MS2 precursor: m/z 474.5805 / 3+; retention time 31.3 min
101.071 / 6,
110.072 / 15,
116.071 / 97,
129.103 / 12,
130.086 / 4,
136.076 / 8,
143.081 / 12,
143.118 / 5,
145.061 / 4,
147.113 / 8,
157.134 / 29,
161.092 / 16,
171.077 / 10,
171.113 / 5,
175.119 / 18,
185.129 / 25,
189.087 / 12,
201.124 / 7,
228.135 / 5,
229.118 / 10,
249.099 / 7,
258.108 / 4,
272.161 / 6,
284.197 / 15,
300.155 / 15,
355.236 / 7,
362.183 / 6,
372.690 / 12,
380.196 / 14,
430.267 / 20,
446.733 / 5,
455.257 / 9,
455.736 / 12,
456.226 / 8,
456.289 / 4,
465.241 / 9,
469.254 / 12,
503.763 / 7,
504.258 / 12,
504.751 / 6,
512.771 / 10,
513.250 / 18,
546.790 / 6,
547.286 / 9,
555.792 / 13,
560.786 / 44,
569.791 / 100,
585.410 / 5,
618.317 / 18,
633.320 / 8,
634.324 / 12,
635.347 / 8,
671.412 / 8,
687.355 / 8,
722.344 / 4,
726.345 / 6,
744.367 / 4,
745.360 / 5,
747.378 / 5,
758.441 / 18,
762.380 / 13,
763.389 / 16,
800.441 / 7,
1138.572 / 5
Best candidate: IDAIHHLHSNPAP
P(correct): 0.99
Mods: none | Share of listed intensity explained: 49% | Bond coverage: 9 of 12 | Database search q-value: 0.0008 | Neutral mass: 1420.720 Da | Order not fixed by the main ion series: I1-D2, I4-H6
Explained peaks: immonium H = 110.072, y1 = 116.071, internal-AI-CO = 157.134, internal-AI = 185.129, a2 = 201.124, b2 = 229.118, a3 = 272.161, b3 = 300.155, b8++ = 469.254, b9-H2O++ = 503.763, b9++ = 512.771, b10-H2O++ = 560.786, b10++ = 569.791, b11++ = 618.317, b6 = 687.355, b7 = 800.441, b10 = 1138.572

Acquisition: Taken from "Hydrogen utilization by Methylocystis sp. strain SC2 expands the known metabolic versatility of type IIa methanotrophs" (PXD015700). Taxonomy: Methylocystis hydrogenophila. Sample conditions: strain: SC2; material: cells. The protein sample was treated with trypsin for digestion. The instrument used was Q Exactive.